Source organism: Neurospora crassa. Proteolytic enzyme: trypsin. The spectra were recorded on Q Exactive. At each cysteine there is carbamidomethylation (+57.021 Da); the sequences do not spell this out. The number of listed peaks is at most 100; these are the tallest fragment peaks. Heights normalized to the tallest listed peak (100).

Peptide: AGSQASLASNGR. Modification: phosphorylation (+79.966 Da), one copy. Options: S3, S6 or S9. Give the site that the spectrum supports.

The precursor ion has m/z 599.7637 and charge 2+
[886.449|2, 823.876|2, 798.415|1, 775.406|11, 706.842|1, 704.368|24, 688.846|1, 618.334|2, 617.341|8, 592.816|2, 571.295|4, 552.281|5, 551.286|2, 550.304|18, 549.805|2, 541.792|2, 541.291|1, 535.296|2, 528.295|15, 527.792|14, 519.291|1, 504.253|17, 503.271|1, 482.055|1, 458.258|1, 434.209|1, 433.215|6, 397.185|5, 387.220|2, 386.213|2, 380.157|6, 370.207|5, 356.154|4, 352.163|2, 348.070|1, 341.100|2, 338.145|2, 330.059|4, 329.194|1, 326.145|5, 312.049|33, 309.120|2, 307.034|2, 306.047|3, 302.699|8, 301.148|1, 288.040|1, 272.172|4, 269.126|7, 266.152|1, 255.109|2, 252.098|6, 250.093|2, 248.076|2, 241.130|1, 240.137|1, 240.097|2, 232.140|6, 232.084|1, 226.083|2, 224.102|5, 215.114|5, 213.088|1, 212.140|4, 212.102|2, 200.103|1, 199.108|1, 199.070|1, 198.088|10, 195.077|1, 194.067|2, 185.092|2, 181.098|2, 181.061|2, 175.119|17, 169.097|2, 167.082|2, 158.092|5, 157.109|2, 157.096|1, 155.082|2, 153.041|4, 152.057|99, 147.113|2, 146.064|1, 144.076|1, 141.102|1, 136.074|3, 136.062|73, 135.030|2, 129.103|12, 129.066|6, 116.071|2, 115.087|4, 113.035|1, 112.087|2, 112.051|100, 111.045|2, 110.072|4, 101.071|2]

It is on S3, making the peptide AGS[+79.9663]QASLASNGR. What is seen for y7 at 704.368 and y8 at 775.406 fits S3 and does not fit S6. The evidence from y5 at 504.253, y7 at 704.368 and y8 at 775.406 fits S3 and not S9.

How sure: firm
Annotated peaks: {"y1": 175.119, "y2": 232.140, "y4": 433.215, "y5": 504.253, "y6": 617.341, "y7": 704.368, "y8": 775.406, "b2": 129.066, "y1-H2O": 157.109, "y1-NH3": 158.092, "y2-NH3": 215.114, "b3-H3PO4": 198.088, "b4-H3PO4": 326.145, "b5-H3PO4": 397.185, "a2": 101.071, "imm. R-NH3": 112.087}